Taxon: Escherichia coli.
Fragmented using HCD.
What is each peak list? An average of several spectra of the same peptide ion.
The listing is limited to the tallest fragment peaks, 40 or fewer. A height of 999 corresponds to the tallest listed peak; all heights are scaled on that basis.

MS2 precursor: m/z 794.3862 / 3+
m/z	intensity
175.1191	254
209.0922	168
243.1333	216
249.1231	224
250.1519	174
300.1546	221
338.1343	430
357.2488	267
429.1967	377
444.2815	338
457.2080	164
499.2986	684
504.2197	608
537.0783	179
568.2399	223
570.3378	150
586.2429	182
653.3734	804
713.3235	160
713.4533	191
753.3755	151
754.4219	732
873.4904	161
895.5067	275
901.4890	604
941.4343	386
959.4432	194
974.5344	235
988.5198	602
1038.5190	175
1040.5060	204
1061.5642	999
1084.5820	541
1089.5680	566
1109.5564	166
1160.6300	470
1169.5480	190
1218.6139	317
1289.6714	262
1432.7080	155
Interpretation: QPEFTQIDVETSFMT(cam)APQVR (low)
Assignments:
175.1191	254	y_1
209.0922	168	b_2-NH3
243.1333	216	?
249.1231	224	?
250.1519	174	y_4++
300.1546	221	?
338.1343	430	b_3-NH3
357.2488	267	?
429.1967	377	?
444.2815	338	?
457.2080	164	?
499.2986	684	y_4
504.2197	608	?
537.0783	179	?
568.2399	223	?
570.3378	150	y_5
586.2429	182	b_5-NH3
653.3734	804	?
713.3235	160	b_6-H2O
713.4533	191	?
753.3755	151	?
754.4219	732	?
873.4904	161	?
895.5067	275	?
901.4890	604	?
941.4343	386	b_8-H2O
959.4432	194	b_8
974.5344	235	?
988.5198	602	y_8-H2O
1038.5190	175	?
1040.5060	204	b_9-H2O
1061.5642	999	?
1084.5820	541	?
1089.5680	566	?
1109.5564	166	?
1160.6300	470	?
1169.5480	190	b_10-H2O
1218.6139	317	?
1289.6714	262	?
1432.7080	155	?